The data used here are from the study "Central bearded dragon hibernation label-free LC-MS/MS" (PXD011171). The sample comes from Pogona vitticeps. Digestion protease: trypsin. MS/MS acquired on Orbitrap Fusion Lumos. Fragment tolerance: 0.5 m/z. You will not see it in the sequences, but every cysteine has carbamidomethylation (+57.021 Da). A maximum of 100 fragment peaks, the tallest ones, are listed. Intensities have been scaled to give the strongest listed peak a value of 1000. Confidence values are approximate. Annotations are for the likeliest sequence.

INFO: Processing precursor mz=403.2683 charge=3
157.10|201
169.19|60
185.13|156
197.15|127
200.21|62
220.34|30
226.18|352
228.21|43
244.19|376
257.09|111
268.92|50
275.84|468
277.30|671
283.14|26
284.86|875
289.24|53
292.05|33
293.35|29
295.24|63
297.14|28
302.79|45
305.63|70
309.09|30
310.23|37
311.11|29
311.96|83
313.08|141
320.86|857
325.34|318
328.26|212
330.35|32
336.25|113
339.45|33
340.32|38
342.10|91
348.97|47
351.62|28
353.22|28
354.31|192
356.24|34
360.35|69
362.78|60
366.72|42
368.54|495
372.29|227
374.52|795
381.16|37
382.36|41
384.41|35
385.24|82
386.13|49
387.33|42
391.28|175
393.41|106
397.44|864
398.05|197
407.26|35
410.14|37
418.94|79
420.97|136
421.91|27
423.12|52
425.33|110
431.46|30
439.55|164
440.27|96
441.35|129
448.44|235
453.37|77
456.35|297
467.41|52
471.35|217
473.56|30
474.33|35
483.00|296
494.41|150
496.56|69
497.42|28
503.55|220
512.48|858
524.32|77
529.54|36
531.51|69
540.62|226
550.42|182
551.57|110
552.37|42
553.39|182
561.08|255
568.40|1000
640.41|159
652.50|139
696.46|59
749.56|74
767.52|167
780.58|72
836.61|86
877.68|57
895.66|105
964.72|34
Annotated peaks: 157.10 is a2 or b3++ | 185.13 is b2 | 226.18 is y2-H2O | 244.19 is y2 | 284.86 is y5++ | 295.24 is b3-H2O | 311.96 is b6-H2O++ | 313.08 is b3 | 320.86 is b6++ | 342.10 is y9+++ | 354.31 is y3-H2O | 372.29 is y3 | 374.52 is y10+++ | 384.41 is y7++ | 397.44 is precursor-H2O+++ | 418.94 is b8++ | 441.35 is b4 | 448.44 is y8++ | 453.37 is y4-H2O | 471.35 is y4 | 483.00 is b9++ | 512.48 is y9++ | 531.51 is b10++ | 561.08 is y10++ | 568.40 is y5 | 640.41 is b6 | 696.46 is y6 | 767.52 is y7 | 836.61 is b8 | 895.66 is y8 | 964.72 is b9
Putative peptide: SPKKAKPVKPK, secure, 99%
Mods: none; Formula: C56H102N16O13; Monoisotopic mass: 1206.7812 Da; Mass error: +1.5 ppm; Matched intensity: 56%; Protein match: Histone H1.4 (H1-4, A0A6J0T843); Position in protein: 168-178; Organism: Pogona vitticeps; Neutral mass: 1206.783 Da; Order not fixed by the main ion series: none